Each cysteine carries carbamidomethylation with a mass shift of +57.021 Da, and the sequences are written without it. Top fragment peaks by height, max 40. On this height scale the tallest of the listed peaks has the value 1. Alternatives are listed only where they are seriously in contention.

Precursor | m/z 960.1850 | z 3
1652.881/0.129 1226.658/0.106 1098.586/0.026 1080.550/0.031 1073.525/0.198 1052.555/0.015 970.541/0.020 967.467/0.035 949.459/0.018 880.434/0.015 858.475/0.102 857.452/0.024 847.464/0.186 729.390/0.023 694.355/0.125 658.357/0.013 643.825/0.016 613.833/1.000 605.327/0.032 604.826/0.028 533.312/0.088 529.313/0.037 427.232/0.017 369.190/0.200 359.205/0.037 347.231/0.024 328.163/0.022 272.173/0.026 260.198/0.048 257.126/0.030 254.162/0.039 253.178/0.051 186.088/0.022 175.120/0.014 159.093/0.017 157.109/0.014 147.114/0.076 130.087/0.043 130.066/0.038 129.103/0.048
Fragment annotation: 175.120 y1 +R, 272.173 y2 +P, 359.205 y3 +S, 529.313 y5 +GL, 658.357 y6 +E, 729.390 y7 +A, 857.452 y8 +Q, 970.541 y9 +L, 1098.586 y10 +Q, 1226.658 y11 +Q, 613.833 y11++, 1652.881 y16, 157.109 y1-H2O, 254.162 y2-H2O, 604.826 y11-H2O++, 427.232 b8-NH3++, 186.088 internal GQ, 257.126 internal QQ, 328.163 internal GQAA, 605.327 y11-H2O++ isotope
Proposed peptides:
  DVVLTARDVTRGQAAVQQLQAEGLSPR - very likely
Modified residues: none
Formula: C121H208N40O41
Theoretical neutral mass: 2877.5421 Da
Explained intensity: 55%
Backbone bonds with an ion: 11 of 26
Observed mass: 2877.533 Da
Order not fixed by the main ion series: D1-R11, G12-V16, G23-L24

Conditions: The sample comes from Homo sapiens. Experimental condition: method: Q Exactive, LC-MS/MS. Fragmentation used: HCD.